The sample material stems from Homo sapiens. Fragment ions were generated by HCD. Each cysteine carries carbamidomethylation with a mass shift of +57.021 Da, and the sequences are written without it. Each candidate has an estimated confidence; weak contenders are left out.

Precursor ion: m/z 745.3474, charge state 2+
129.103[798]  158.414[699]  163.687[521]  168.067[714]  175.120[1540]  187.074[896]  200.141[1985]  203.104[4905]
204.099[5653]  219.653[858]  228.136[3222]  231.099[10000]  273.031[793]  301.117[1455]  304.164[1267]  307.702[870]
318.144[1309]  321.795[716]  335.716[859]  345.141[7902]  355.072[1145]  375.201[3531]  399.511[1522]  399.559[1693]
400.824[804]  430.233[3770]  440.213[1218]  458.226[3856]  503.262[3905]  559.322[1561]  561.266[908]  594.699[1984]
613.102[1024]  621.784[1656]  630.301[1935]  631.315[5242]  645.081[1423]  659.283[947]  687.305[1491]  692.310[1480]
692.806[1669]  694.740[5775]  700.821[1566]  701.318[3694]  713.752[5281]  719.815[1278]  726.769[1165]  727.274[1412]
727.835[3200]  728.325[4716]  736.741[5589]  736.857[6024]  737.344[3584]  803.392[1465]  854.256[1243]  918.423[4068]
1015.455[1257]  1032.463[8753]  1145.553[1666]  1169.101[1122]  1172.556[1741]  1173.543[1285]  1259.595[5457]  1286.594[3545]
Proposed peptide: TENLNDDEKLNNA
Estimated confidence: confident, 99%
Mods: none
Chemical formula: C59H96N18O27
Bonds covered: 9 of 12
Taxon: Homo sapiens
Neutral mass: 1488.680 Da
Fragment matches:
204.099: y2
318.144: y3
559.322: y5
803.392: y7
918.423: y8
1032.463: y9
1145.553: y10
1259.595: y11
630.301: y11^2
231.099: b2
345.141: b3
458.226: b4
687.305: b6
1172.556: b10
1286.594: b11
700.821: b12^2
187.074: y2-NH3
301.117: y3-NH3
1015.455: y9-NH3
621.784: y11-NH3^2
440.213: b4-H2O
692.310: b12-NH3^2
203.104: a2
430.233: a4
200.141: int NL-CO
228.136: int NL
692.806: b12-NH3^2+i